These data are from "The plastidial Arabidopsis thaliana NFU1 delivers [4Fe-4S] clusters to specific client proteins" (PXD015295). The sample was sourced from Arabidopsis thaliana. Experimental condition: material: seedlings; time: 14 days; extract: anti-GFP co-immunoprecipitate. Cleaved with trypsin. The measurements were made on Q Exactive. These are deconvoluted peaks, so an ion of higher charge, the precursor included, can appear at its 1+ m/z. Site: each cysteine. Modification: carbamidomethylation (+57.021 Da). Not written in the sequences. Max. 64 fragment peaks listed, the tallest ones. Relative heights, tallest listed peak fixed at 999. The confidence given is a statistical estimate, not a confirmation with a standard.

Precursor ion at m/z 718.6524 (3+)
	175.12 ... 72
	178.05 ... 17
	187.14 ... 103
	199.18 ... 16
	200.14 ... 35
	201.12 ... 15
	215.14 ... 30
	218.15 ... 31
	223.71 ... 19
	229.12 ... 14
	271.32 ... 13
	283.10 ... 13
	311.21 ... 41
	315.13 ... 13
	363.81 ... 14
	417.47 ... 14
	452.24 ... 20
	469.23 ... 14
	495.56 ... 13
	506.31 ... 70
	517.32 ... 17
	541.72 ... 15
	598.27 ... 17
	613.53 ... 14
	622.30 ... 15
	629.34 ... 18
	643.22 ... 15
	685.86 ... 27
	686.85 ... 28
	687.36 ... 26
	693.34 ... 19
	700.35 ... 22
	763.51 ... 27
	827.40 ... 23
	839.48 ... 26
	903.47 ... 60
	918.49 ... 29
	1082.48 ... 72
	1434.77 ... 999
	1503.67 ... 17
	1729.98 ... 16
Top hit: DGSEALGSM[Oxidation]GNDTPLAVM[Oxidation]SNR
Match probability: 60%
Matched peaks: 175.12: y1 | 452.24: y8(2+) | 622.30: y5 | 629.34: y6-CH4SO | 693.34: y6 | 839.48: y8-CH4SO | 903.47: y8